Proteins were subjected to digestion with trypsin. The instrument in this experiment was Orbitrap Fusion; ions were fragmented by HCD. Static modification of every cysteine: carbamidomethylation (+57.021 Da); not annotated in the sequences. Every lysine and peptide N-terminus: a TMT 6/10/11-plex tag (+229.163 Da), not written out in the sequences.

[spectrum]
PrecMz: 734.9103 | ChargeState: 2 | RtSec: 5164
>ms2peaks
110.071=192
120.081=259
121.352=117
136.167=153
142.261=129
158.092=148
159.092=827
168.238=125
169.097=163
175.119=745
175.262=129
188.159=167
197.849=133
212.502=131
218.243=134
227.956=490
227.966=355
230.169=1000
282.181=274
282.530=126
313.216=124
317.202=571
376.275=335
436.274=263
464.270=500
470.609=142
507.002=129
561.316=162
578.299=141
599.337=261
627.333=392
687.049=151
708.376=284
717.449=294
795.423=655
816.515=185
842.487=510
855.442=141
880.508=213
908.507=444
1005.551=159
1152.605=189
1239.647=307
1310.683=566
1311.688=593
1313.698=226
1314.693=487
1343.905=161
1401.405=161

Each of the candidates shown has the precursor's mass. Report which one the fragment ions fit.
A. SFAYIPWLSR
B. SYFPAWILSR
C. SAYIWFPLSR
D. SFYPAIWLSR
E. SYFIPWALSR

D (SFYPAIWLSR). Matches among the b and y ions: 7 for A, 6 for B, 3 for C, 9 for D and 5 for E.

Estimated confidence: secure, 99%
Assignments:
175.119  y1
561.316  y4
842.487  y7
1005.551  y8
317.202  b1
464.270  b2
627.333  b3
795.423  b5
908.507  b6
158.092  y1-NH3
436.274  a2
599.337  a3
880.508  a6
169.097  int PA
282.181  int PAI
120.081  imm(F)
159.092  imm(W)
230.169  intact tag